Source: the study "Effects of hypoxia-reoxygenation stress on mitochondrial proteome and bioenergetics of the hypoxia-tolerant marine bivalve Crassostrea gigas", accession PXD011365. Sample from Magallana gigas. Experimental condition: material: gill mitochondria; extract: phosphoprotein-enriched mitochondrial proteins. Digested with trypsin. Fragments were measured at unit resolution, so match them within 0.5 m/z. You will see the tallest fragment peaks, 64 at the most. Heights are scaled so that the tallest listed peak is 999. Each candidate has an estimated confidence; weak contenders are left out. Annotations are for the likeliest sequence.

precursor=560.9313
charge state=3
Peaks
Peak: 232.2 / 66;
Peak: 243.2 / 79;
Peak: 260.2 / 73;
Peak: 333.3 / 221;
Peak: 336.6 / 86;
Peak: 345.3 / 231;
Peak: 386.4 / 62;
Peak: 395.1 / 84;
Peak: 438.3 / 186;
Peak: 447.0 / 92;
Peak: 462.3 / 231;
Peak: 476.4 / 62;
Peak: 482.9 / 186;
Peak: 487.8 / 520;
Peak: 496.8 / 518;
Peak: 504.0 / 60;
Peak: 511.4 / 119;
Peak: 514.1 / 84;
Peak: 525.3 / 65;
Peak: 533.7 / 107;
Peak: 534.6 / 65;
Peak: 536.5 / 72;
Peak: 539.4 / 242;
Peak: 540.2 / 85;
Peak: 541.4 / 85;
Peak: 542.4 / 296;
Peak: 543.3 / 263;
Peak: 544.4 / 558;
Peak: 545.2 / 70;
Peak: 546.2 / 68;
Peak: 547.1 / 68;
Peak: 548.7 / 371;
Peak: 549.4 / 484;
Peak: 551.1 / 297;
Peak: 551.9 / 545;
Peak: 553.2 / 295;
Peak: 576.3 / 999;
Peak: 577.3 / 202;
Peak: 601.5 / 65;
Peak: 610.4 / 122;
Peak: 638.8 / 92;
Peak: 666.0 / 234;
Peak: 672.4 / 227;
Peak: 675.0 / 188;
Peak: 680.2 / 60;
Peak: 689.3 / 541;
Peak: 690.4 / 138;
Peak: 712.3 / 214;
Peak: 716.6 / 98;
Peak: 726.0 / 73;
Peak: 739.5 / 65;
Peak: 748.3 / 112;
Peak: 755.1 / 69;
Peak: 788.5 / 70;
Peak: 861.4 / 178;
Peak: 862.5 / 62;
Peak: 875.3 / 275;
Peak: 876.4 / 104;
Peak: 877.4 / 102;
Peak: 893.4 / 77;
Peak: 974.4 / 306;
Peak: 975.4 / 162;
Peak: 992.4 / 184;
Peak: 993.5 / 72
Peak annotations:
y2	232.2
y3	333.3
y6^2	345.3
y7^2	395.1
b7-H2O^2	438.3
y4	462.3
y8^2	476.4
b8-H2O^2	487.8
b8^2	496.8
b4	544.4
b4 13C	545.2
y5	576.3
y5 13C	577.3
b10^2	610.4
b11-H2O^2	666.0
y6-NH3	672.4
b11^2	675.0
y6	689.3
y6 13C	690.4
b6-H2O or y12^2	712.3
b12-H2O^2	716.6
y7	788.5
b7	893.4
b8	992.4
b8 13C	993.5
Best hit: EEERGEYVLNETGR [firm, 99%]
Modified residues: none
Theoretical neutral mass: 1679.7751 Da
Error: -1.8 ppm
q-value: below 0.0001
Stretches of unproven order: E1-R4, G5-E6, G13-R14